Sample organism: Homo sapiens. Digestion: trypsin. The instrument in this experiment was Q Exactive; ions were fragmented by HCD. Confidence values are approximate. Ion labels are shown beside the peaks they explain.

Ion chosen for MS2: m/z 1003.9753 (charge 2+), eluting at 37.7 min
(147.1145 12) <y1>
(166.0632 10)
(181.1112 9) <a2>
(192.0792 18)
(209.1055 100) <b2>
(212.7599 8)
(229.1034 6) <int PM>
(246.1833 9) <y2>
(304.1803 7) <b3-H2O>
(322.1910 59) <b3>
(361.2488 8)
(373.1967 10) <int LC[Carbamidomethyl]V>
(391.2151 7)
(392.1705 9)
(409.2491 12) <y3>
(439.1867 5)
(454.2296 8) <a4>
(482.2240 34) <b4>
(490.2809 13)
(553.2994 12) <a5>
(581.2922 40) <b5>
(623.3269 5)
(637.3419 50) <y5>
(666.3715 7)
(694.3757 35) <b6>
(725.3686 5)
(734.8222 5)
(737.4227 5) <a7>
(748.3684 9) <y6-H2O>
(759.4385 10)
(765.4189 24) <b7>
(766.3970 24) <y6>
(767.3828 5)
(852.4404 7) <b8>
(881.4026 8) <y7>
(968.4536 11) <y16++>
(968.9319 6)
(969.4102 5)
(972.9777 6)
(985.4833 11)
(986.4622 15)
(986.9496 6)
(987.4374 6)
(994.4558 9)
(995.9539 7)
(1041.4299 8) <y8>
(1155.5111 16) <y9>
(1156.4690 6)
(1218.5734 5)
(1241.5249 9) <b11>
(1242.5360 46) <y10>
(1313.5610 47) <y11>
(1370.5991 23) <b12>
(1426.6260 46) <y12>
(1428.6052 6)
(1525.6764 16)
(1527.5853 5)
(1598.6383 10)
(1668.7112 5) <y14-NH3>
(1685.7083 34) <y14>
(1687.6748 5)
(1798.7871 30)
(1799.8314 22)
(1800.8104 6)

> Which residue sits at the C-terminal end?
Lysine, symbol K.

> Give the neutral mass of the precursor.
(m/z − 1.00728) × 2 = 2005.936 Da.

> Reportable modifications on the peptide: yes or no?
Yes, namely carbamidomethylation on C4 and carbamidomethylation on C10.

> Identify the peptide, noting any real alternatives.
AHLC[Carbamidomethyl]VLASNC[Carbamidomethyl]DEPMYVK - very strong, 99%

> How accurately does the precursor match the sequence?
The calculated value is m/z 1003.9603, and the resulting error is +15.0 ppm.

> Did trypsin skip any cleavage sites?
No site was missed.

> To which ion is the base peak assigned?
m/z 209.1055 = b2; the first 2 residues (AH), charge 1+.

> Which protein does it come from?
Small ribosomal subunit protein eS12 (RPS12, P25398), residues 47 to 63.